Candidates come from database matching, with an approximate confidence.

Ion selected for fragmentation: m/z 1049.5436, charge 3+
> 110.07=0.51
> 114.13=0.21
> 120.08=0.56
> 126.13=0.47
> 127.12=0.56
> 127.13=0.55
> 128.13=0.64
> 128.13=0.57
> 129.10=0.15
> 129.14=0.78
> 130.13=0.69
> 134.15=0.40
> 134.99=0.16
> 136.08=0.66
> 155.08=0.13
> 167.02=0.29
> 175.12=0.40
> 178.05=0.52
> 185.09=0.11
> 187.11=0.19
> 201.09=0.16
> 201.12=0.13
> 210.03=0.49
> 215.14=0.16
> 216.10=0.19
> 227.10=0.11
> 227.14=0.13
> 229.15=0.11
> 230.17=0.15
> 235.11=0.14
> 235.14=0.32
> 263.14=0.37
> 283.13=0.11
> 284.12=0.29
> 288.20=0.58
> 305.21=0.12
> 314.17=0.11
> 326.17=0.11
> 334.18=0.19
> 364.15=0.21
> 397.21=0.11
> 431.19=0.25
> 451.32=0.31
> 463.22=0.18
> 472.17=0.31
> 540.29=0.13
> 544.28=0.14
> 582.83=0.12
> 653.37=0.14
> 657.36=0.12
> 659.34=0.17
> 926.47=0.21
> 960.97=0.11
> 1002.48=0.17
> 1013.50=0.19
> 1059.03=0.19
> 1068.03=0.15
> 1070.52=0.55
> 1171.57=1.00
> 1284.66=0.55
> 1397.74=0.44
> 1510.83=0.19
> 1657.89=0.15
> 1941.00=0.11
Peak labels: 175.12 -> y1 | 288.20 -> y2 | 540.29 -> y4 | 653.37 -> y5 | 926.47 -> y8 | 1013.50 -> y9 | 1070.52 -> y10 | 1171.57 -> y11 | 1284.66 -> y12 | 1397.74 -> y13 | 1510.83 -> y14 | 1657.89 -> y15 | 1941.00 -> y18 | 263.14 -> b2 | 334.18 -> b3 | 463.22 -> b4 | 659.34 -> b6-H2O | 235.14 -> a2 | 155.08 -> internal-PG | 185.09 -> internal-SP | 187.11 -> internal-VS | 201.09 -> internal-AE | 201.12 -> internal-TV | 215.14 -> internal-LT | 216.10 -> internal-SQ | 235.11 -> internal-YA | 284.12 -> internal-PGE | 314.17 -> internal-AEL | 364.15 -> internal-YAE | 431.19 -> internal-SQQS | 544.28 -> internal-PGEFL | 657.36 -> internal-PGEFLL | 110.07 -> imm. H | 120.08 -> imm. F | 136.08 -> imm. Y
Possible peptides:
1. VYAELTVSQQSPGEFLLITGSGSELHDLR [99%]
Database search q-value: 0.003 | Taxon: Mus musculus | Measured neutral mass: 3145.609 Da

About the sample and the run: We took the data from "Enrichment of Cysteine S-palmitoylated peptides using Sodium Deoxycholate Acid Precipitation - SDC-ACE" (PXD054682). The study's record names Acyrthosiphon pisum and Mus musculus. Recorded for this sample: material: tissue membrane protein fraction (pooled TMT mix of six tissues); tmt channels: kidney, heart, brain, liver, brown adipose tissue, white adipose tissue (2 replicates each), tissue mixture; extract: SDC-ACE enriched de-palmitoylated peptides; method: TMTpro labelling, high pH RP fractionation, Orbitrap Exploris 480, HCD; fraction: high pH fraction 01. The peptides result from digestion with trypsin. Fragmentation by HCD.